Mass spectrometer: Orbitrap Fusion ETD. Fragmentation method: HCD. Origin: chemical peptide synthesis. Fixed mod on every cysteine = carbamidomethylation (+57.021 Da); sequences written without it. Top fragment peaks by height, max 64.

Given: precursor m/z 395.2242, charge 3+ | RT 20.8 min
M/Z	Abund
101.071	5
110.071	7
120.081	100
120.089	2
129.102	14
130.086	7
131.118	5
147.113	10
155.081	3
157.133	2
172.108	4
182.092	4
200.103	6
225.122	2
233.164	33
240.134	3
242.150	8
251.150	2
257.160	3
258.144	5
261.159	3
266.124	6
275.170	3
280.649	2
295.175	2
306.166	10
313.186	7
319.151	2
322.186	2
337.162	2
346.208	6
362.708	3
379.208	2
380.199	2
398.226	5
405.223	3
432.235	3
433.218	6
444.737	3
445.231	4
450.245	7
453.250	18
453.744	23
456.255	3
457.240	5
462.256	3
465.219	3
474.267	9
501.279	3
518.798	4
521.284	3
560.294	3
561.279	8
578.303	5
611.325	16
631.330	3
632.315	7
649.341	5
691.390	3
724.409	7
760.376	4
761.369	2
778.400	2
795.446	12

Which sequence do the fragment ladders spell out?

Charge 3+ and m/z 395.2242 put the neutral mass of the precursor at 1182.651 Da.

y ladder (C-terminus first), start = water + proton (19.018):
y1 147.113: +128.095 = K
y2 275.170: +128.057 = Q
y3 346.208: +71.038 = A
y4 474.267: +128.059 = Q
y5 611.325: +137.058 = H
y6 724.409: +113.084 = L/I
y7 795.446: +71.037 = A
Spacing between the final y ion and MH+: 388.21 = a gap (residues unknown)

Putting the steps together: [gap 388.21]ALHQAQK. This is not a full sequence. Any L could be I.

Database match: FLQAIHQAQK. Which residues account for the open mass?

FLQ weighs 388.211, for the gap of 388.21.
Its calculated mass is 1182.651 Da, and the precursor gives 1182.651.

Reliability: firm
Identified fragments: 147.11 (y1), 275.17 (y2), 346.21 (y3), 474.27 (y4), 611.33 (y5), 306.17 (y5++), 724.41 (y6), 362.71 (y6++), 795.45 (y7), 398.23 (y7++), 462.26 (y8++), 518.80 (y9++), 261.16 (b2), 129.10 (y1-H2O), 130.09 (y1-NH3), 257.16 (y2-H2O), 258.14 (y2-NH3), 456.26 (y4-H2O), 457.24 (y4-NH3), 453.74 (y8-NH3++), 233.16 (a2), 172.11 (internal QA-CO), 200.10 (internal QA), 242.15 (internal LQ), 251.15 (internal IH), 266.12 (internal HQ), 313.19 (internal LQA), 322.19 (internal AIH), 337.16 (internal HQA), 379.21 (internal IHQ), 450.25 (internal QAIH), 465.22 (internal HQAQ), 101.07 (imm(Q)), 110.07 (imm(H)), 120.08 (imm(F))